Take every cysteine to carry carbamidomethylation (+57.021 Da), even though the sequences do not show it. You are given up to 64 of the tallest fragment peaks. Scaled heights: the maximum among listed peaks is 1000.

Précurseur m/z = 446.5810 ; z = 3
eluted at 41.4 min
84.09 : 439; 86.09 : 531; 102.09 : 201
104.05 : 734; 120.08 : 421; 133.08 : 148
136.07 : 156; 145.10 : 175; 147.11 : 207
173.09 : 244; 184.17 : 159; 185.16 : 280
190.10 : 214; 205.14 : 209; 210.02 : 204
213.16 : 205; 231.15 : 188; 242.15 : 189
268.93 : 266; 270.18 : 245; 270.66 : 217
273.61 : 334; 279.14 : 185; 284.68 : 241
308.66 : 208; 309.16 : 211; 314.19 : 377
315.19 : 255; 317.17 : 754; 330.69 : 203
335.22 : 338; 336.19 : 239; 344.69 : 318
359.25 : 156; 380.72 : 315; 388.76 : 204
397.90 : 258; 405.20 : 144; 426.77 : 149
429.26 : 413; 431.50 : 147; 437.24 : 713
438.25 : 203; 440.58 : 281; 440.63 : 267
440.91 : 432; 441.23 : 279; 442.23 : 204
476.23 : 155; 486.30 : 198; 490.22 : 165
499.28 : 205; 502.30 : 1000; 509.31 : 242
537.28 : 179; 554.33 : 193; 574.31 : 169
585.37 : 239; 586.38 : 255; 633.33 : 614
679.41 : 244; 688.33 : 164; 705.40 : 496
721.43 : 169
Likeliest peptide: KKFETAMDVLR
Reliability: moderate
Also possible: none
Observed mass: 1336.721 Da
Peak labels: 86.09: imm L/I, 104.05: imm M, 120.08: imm F, 308.66: y5-NH3++, 317.17: y5++, 344.69: b6-NH3++, 440.58: precursor-H2O+++, 440.91: precursor-NH3+++, 476.23: b8++, 502.30: y4+, 633.33: y5+, 705.40: b6+

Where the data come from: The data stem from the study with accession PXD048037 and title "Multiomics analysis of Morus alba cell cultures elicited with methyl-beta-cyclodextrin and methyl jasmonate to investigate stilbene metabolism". The sample was obtained from Morus alba. Sample conditions: material: suspension culture cells; extract: total protein, phenol extraction, tryptic digest; time: 72 h. The proteins underwent trypsin digestion. Instrument used: 6550 iFunnel Q-TOF LC/MS. Fragmentation used: CID.